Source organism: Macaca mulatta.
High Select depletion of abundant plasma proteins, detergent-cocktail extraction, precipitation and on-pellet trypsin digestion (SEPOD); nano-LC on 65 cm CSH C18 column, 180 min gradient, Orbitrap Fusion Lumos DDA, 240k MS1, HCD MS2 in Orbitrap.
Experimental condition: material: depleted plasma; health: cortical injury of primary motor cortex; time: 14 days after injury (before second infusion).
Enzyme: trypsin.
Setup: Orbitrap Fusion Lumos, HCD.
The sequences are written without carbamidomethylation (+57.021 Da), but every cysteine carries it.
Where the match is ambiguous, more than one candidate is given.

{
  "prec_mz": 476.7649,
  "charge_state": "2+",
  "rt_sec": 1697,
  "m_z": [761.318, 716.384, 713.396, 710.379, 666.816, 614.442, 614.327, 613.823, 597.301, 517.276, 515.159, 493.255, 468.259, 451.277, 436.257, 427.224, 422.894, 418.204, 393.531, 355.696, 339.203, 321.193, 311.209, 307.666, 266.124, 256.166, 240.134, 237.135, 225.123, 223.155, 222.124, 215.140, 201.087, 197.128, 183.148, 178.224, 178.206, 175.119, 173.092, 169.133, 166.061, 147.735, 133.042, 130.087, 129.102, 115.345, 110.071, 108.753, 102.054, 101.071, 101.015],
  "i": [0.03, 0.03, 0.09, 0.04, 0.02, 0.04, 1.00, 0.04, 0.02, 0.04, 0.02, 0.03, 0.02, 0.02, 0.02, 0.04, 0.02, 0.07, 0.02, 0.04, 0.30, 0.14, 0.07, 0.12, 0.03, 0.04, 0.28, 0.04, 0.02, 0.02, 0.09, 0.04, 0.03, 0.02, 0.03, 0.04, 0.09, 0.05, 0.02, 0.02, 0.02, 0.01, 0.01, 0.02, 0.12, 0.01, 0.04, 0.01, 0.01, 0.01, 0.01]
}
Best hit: (pyro)-QKVPVNER
Assignment confidence: almost certain, 99%
Chemical formula: C41H69N13O13
Calculated mass: 951.5138 Da
Bonds covered: 5 of 7
Precursor neutral mass: 951.515 Da
Stretches of unproven order: Q1-K2, N6-E7
Fragment ions: y1 +R = 175.119, y3 +NE = 418.204, y4 +V = 517.276, y5 +P = 614.327, y5^2 = 307.666, y6 +V = 713.396, b2 +(pyro)-QK = 240.134, b3 +V = 339.203, b4 +P = 436.257, y5-NH3 = 597.301, b2-H2O = 222.124, b3-H2O = 321.193, a3 = 311.209, int. VP-CO = 169.133, int. VP = 197.128, immonium Q = 101.071, immonium E = 102.054